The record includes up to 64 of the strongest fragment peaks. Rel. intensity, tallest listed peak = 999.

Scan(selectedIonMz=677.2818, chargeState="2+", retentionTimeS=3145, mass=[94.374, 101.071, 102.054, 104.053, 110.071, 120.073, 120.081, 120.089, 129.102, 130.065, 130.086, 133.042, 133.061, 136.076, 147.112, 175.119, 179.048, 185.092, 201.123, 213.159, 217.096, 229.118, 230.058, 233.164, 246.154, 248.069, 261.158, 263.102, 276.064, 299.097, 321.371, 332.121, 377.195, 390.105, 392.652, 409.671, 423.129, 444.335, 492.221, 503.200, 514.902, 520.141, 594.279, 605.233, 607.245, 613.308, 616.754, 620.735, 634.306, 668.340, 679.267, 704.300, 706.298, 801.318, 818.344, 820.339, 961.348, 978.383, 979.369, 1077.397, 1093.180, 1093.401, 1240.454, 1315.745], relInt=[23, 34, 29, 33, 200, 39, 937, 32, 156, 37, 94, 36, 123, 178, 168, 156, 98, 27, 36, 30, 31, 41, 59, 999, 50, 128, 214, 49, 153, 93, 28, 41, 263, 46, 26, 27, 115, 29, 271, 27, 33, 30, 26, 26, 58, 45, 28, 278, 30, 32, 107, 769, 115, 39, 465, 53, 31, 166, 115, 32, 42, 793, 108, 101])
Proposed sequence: IFN(+0.98)C(+57.02)NPDDMAR (0.99)
Elemental formula: C55H84N16O20S2 | Precursor error: +0.1 ppm | Intensity explained: 71% | Bonds covered: 10 of 10 | Source protein: DNA ligase 3 (LIG3, P49916) | Organism: Homo sapiens | Measured neutral mass: 1352.549 Da
Annotated peaks: immonium M at 104.053, immonium F at 120.081, immonium C(cam) at 133.042, y1 at 175.119, a2 at 233.164, y2 at 246.154, N(+0.98)C(+57.02)-CO internal at 248.069, b2 at 261.158, FN(+0.98) internal at 263.102, N(+0.98)C(+57.02) internal at 276.064, y3 at 377.195, N(+0.98)C(+57.02)N internal at 390.105, y7++ at 409.671, FN(+0.98)C(+57.02) internal at 423.129, y4 at 492.221, y5 at 607.245, y10++ at 620.735, y6 at 704.300, y7-NH3 at 801.318, y7 at 818.344, y8-NH3 at 961.348, y8 at 978.383, y9 at 1093.401, y10 at 1240.454

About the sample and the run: organism=Homo sapiens. The sample: strain: K562; treatment: none (nuclear proteome); extract: nuclear extract, FASP digest; method: label-free, SAX fractionation; fraction: SAX pH 5. Enzymatic digestion was performed using trypsin. Fragmented by HCD.